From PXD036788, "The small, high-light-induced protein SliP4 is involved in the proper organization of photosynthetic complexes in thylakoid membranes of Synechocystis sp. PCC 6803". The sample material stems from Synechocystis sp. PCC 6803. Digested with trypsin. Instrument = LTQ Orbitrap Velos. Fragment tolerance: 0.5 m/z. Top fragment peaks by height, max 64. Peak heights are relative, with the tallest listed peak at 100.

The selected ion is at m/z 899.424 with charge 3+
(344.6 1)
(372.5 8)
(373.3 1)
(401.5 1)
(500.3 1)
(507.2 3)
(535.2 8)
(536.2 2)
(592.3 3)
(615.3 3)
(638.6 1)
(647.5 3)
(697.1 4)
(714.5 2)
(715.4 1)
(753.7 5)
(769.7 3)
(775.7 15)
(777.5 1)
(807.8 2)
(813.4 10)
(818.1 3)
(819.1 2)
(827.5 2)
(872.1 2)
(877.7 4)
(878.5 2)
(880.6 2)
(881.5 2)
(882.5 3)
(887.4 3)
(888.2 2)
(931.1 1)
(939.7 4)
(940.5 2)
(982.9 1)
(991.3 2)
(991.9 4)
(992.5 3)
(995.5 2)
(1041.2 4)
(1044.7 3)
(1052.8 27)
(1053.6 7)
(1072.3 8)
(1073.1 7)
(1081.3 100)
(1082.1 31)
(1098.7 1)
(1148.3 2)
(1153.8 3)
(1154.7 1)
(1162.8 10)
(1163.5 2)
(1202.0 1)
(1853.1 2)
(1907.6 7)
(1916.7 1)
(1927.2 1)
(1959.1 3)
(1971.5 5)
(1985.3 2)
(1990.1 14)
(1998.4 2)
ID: no reliable match
Measured neutral mass: 2695.250 Da